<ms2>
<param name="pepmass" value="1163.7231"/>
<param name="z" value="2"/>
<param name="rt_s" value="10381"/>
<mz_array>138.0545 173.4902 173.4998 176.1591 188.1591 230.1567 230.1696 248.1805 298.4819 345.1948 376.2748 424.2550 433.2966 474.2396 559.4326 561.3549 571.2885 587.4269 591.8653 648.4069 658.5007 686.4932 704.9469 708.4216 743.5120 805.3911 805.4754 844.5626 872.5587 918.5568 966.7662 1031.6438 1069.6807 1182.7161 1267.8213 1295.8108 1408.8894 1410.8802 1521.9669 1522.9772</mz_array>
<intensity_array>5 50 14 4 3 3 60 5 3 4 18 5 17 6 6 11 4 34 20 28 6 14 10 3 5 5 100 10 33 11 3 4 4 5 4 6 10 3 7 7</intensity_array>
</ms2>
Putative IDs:
* [+229.1629]-K[+229.1629]VGEPVNLLIPFQGK[+229.1629] (99%)
PTMs: a TMT 6/10/11-plex tag on the N-terminus, a TMT 6/10/11-plex tag on K1 and a TMT 6/10/11-plex tag on K15
Error: -3.3 ppm
Intensity explained: 78%
Cleavages seen: 12 of 14
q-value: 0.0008
Neutral mass: 2325.432 Da
Order not fixed by the main ion series: P5-N7
Labelled peaks: y1 = 376.2748, y2 = 433.2966, y3 = 561.3549, y4 = 708.4216, y5 = 805.4754, y6 = 918.5568, y7 = 1031.6438, b1 = 587.4269, b2 = 686.4932, b3 = 743.5120, b4 = 872.5587, b7 = 1182.7161, b7^2+ = 591.8653, b8 = 1295.8108, b8^2+ = 648.4069, b9 = 1408.8894, b9^2+ = 704.9469, b10 = 1521.9669, a1 = 559.4326, a2 = 658.5007, a4 = 844.5626, internal PVNL = 424.2550, tag ion = 230.1696, b10 13C = 1522.9772

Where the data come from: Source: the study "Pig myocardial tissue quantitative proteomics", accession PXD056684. This one is from Sus scrofa domesticus. Experimental condition: strain: Large White; material: myocardial tissue. Digest: trypsin. The fragmentation method was HCD, and the measurements were made on Orbitrap Fusion.